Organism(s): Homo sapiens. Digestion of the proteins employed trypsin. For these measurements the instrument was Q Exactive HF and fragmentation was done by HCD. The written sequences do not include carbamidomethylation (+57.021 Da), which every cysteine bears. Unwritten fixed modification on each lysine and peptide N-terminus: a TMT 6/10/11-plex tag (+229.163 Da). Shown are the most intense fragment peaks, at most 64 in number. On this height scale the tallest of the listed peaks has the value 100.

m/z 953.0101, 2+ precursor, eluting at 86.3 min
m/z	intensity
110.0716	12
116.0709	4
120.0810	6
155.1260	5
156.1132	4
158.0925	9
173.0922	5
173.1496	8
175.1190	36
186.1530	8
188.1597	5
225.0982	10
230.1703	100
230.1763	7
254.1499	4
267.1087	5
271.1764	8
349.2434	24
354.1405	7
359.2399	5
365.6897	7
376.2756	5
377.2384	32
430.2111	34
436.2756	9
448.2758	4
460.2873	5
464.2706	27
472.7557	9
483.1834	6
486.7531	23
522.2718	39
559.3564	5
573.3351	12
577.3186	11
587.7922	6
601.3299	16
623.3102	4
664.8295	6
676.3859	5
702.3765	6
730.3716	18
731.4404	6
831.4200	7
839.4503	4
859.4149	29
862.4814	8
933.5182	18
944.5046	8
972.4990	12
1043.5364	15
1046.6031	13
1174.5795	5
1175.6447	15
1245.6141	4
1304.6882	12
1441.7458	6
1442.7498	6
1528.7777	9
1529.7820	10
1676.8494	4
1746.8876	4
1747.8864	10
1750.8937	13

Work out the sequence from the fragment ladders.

Given a precursor m/z of 953.0101 and a charge of 2+, the neutral mass equals 1904.006 Da.

y-ion ladder, read starting at the C-terminus, from H2O plus a proton (19.018):
y1 175.1190: +156.1012 = R
y3 359.2399: +184.1209 = a gap that could be A + L/I
y4 460.2873: +101.0474 = T
y5 559.3564: +99.0691 = V
y7 731.4404: +172.0840 = a gap that could be A + T
y8 862.4814: +131.0410 = M
y9 933.5182: +71.0368 = A
y10 1046.6031: +113.0849 = L/I
y11 1175.6447: +129.0416 = E
y12 1304.6882: +129.0435 = E
y13 1441.7458: +137.0576 = H
y14 1528.7777: +87.0319 = S
Last y ion to MH+: 376.24 = F with the terminal +229.16

b ions: N-terminus first, starting mass one proton (1.007):
b1 377.2384: +376.2311 = F with the terminal +229.16
b2 464.2706: +87.0322 = S
b3 601.3299: +137.0593 = H
b4 730.3716: +129.0417 = E
b5 859.4149: +129.0433 = E
b6 972.4990: +113.0841 = L/I
b7 1043.5364: +71.0374 = A
b8 1174.5795: +131.0431 = M
b9 1245.6141: +71.0346 = A

From b 1245.6141, y 559.3564 and the neutral mass: 101.05 = T

Result: FSHEELAMATVT[gap 184.1209]R, incomplete where a mass is shown. Mass does not tell L from I, so L stands for either.

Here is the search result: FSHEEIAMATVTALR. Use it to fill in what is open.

184.1209: AL, 184.121 by calculation
Peptide mass: 1904.003 Da (calculated).

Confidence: very strong, 99%
Marked peaks: 110.0716 immonium H | 120.0810 immonium F | 158.0925 y1-NH3 | 173.0922 int(AT) | 175.1190 y1 | 225.0982 int(SH) | 230.1703 tag ion | 267.1087 int(HE) | 271.1764 y2-NH3 | 349.2434 a1 | 354.1405 int(SHE) | 359.2399 y3 | 377.2384 b1 | 436.2756 a2 | 460.2873 y4 | 464.2706 b2 | 483.1834 int(SHEE) | 522.2718 b7(2+) | 559.3564 y5 | 573.3351 a3 | 587.7922 b8(2+) | 601.3299 b3 | 623.3102 b9(2+) | 664.8295 b10-H2O(2+) | 702.3765 a4 | 730.3716 b4 | 731.4404 y7 | 831.4200 a5 | 859.4149 b5 | 862.4814 y8 | 933.5182 y9 | 944.5046 a6 | 972.4990 b6 | 1043.5364 b7 | 1046.6031 y10 | 1174.5795 b8 | 1175.6447 y11 | 1245.6141 b9 | 1304.6882 y12 | 1441.7458 y13 | 1442.7498 y13 13C | 1528.7777 y14 | 1529.7820 y14 13C